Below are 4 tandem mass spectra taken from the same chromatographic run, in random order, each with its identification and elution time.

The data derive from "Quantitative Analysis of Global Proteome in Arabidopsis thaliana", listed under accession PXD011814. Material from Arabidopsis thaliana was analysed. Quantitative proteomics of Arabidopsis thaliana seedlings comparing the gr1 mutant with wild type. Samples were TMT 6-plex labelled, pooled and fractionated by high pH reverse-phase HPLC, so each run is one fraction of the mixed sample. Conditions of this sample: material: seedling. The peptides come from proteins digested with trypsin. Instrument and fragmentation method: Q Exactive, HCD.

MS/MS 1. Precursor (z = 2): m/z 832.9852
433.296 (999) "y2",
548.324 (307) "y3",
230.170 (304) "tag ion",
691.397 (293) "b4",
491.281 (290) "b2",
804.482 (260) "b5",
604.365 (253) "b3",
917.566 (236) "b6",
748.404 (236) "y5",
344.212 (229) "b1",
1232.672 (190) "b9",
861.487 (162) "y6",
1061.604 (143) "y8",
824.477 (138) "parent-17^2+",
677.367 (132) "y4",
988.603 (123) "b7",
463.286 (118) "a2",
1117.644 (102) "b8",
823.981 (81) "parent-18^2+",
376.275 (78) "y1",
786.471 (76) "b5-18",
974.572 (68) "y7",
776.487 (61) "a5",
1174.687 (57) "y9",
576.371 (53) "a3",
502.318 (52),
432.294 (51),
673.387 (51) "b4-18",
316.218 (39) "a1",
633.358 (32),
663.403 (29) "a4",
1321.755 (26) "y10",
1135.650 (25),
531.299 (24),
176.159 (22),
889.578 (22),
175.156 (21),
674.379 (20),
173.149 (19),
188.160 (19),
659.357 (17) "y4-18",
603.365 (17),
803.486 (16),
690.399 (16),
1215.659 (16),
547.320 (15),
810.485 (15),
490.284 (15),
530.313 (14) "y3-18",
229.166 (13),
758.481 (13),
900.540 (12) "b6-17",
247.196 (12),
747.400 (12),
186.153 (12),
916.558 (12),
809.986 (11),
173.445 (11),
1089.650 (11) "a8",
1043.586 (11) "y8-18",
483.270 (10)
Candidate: [+229.1629]-NFLSLLAEN[+0.9840]GK[+229.1629] 0.99
RT (min): 34.3

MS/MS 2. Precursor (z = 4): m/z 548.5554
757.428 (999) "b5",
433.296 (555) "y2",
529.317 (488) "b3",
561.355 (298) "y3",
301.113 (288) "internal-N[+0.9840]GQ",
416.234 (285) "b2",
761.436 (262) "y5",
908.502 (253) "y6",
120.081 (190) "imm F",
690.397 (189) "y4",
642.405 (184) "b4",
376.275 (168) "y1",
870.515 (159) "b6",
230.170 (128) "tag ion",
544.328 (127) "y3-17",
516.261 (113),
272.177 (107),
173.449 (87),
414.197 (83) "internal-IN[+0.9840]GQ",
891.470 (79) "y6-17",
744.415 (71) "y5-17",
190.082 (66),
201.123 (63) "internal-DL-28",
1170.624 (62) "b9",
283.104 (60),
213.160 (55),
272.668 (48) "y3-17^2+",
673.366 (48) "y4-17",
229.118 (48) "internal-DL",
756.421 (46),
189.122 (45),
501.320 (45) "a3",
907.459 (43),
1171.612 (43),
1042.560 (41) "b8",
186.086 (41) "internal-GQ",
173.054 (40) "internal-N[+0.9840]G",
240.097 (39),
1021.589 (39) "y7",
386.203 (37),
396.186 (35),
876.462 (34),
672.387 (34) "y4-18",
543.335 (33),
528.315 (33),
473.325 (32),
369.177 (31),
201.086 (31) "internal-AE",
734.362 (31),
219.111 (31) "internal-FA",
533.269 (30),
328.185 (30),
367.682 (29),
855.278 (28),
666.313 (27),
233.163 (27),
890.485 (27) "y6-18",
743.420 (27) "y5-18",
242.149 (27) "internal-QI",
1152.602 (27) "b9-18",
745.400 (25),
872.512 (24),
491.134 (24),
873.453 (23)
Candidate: [+229.1629]-ADLLDIN[+0.9840]GQIFAEQGK[+229.1629] 0.95
RT (min): 33.4

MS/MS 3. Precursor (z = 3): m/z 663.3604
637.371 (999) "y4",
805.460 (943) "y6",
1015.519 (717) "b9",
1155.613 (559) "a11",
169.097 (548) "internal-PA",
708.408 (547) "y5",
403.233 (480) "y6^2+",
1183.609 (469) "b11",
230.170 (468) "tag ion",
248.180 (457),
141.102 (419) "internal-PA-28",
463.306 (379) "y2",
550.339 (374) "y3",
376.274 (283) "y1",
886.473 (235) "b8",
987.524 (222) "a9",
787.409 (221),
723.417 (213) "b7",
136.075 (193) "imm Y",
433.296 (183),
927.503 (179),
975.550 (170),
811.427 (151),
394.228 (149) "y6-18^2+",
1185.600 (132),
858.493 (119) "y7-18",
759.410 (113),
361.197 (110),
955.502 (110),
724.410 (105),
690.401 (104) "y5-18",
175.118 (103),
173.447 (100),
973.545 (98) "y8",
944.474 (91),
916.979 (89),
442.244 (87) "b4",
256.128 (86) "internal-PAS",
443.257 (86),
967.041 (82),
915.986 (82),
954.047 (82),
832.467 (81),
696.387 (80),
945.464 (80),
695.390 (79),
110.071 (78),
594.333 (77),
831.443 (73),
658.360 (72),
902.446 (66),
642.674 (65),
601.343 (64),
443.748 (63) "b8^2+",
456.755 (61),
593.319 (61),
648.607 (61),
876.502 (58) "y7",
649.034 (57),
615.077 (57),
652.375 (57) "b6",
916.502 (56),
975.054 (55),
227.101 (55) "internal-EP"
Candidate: LDGRPLAYEPAPASSSK[+229.1629] 0.99
RT (min): 18.3

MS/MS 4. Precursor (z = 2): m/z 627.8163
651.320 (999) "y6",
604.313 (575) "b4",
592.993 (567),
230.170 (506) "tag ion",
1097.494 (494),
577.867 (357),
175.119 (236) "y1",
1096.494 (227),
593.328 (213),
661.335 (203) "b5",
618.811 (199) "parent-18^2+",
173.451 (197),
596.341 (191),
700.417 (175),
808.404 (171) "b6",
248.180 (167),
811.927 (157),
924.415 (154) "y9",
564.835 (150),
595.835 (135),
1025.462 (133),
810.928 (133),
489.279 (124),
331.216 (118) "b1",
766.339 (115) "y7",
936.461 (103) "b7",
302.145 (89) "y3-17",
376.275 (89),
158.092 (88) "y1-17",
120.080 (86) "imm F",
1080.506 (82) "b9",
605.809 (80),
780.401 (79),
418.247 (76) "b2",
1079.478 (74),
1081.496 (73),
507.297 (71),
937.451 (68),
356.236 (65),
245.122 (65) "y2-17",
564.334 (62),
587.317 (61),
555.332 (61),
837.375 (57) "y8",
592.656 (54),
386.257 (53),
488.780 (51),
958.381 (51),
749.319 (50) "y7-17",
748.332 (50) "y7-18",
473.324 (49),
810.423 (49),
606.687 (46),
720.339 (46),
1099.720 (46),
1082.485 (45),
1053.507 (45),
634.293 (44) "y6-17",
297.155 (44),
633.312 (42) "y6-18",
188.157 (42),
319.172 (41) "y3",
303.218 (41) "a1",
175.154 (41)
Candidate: [+229.1629]-TSAN[+0.9840]GFQGSR 0.99
RT (min): 13.8